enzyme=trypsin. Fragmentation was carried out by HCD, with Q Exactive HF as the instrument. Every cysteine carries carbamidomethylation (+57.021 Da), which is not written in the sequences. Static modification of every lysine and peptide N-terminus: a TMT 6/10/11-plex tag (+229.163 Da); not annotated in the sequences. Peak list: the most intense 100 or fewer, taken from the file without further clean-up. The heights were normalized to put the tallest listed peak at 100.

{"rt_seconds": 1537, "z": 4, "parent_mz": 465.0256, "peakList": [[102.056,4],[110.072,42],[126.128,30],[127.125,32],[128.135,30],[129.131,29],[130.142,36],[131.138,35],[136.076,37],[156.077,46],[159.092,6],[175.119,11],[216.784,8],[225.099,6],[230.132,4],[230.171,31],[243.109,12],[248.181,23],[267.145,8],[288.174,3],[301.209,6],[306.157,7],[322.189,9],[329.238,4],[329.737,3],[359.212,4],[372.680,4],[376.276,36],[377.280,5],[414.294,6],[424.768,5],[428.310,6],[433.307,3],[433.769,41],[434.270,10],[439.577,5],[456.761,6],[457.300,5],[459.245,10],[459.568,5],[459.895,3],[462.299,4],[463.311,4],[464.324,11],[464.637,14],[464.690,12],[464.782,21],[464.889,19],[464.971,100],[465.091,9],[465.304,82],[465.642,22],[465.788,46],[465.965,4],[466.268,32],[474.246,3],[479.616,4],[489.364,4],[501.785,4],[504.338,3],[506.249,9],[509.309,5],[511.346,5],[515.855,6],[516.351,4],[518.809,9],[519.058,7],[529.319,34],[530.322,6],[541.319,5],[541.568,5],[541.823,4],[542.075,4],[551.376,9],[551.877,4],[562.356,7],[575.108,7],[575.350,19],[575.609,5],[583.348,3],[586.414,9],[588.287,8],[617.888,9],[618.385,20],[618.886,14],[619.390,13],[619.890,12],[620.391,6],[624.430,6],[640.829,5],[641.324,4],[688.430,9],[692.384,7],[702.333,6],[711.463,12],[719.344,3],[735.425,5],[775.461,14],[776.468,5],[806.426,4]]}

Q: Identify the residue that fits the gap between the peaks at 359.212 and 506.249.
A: The gap comes to 147.037. The residue that fits is methionine (M) with oxidation, residue mass 147.035.

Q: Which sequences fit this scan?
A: EM(+15.99)YSASKPLK [firm]

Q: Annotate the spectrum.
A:
- imm E, 102.06
- reporter ion, 126.13
- reporter ion, 127.13
- reporter ion, 128.14
- reporter ion, 129.13
- reporter ion, 130.14
- reporter ion, 131.14
- imm Y, 136.08
- cleaved tag, 230.17
- b1, 359.21
- y1, 376.28
- y1 13C, 377.28
- y2, 489.36
- b2, 506.25
- y5++, 515.86
- y6++, 551.38
- y6++ 13C, 551.88
- y3, 586.41

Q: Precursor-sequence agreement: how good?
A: Compared with the calculated m/z (465.0244), the error amounts to +2.5 ppm.